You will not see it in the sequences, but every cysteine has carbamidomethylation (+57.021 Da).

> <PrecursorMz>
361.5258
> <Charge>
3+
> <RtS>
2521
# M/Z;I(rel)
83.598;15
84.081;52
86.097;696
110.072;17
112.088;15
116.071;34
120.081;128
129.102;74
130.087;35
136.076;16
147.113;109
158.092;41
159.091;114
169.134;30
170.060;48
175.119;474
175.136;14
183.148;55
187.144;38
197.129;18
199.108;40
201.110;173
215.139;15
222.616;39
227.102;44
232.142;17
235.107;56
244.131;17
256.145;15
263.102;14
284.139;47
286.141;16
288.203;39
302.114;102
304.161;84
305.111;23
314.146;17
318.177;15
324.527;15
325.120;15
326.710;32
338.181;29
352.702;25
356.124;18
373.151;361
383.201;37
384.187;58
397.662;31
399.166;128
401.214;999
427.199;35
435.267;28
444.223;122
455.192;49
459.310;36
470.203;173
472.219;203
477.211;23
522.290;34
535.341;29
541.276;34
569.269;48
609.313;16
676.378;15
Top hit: WDAVPIPER
ID confidence: 99%
Error: -0.1 ppm; Backbone bonds with an ion: 7 of 8; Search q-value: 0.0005; Protein match: Multifunctional fusion protein (PSYICH_LOCUS15693, A0A9P0GGQ2); Stretches of unproven order: W1-D2
Fragment annotation:
86.097 → imm. L/I
112.088 → imm. R-NH3
158.092 → y1-NH3
159.091 → imm. W
169.134 → int. VP-CO
175.119 → y1
197.129 → int. VP
199.108 → int. PE-CO
201.110 → y3(2+)
227.102 → int. PE
286.141 → int. DAV
302.114 → b2
304.161 → y2
373.151 → b3
383.201 → y3-H2O
384.187 → y3-NH3
401.214 → y3
444.223 → a4
472.219 → b4
541.276 → a5
569.269 → b5

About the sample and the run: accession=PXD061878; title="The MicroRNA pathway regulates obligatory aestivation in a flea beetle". The biological source of the sample is Psylliodes chrysocephalus. Sample conditions: material: whole body, adult females (pool of 4). Enzyme: trypsin. Acquisition: HCD on Q Exactive.